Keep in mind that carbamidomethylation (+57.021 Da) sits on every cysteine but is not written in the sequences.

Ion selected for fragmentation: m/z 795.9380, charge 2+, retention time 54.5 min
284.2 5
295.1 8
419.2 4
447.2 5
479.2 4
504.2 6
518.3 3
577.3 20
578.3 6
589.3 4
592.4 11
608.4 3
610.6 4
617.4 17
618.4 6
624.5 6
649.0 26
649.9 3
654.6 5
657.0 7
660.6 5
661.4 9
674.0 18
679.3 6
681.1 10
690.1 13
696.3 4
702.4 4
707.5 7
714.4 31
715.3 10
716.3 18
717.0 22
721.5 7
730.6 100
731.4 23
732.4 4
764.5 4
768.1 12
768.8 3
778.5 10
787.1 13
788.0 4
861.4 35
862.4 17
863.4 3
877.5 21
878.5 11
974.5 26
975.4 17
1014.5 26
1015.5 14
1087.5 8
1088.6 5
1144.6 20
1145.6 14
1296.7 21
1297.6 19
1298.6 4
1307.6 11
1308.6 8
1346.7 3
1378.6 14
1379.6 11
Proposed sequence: VIAYGLLFHPNAYL
Probability: 99%
Formula: C79H115N17O18
Precursor mass error: +0.5 ppm
Share of listed intensity explained: 73%
Bonds covered: 9 of 13
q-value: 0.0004
Neutral mass: 1589.861 Da
Specificity: one end was not made by the enzyme
Order not shown by the fragments: V1-I2, P10-A12, Y13-L14
Fragment ions:
y2: 295.1
y5: 577.3
y6: 714.4
y7: 861.4
y8: 974.5
y9: 1087.5
y10: 1144.6
y11: 1307.6
y12: 1378.6
y12++: 690.1
b3: 284.2
b4: 447.2
b5: 504.2
b6: 617.4
b8: 877.5
b9: 1014.5
b12: 1296.7
b12++: 649.0
y6-H2O: 696.3
a4: 419.2
a6: 589.3
a7: 702.4
b13++ or b7: 730.6
precursor-H2O++: 787.1
y5 isotope: 578.3
b6 isotope: 618.4
y6 isotope: 715.3
y7 isotope: 862.4
b8 isotope: 878.5
y8 isotope: 975.4
b9 isotope: 1015.5
y9 isotope: 1088.6
y10 isotope: 1145.6
b12 isotope: 1297.6
y11 isotope: 1308.6
y12 isotope: 1379.6

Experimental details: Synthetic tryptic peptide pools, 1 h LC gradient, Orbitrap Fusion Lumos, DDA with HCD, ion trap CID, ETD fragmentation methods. Recorded for this sample: run type: standard; material: synthetic tryptic peptide pool. Note that fragmentation was by CID. Fragment m/z values are accurate only to about 0.5. Origin: chemical peptide synthesis.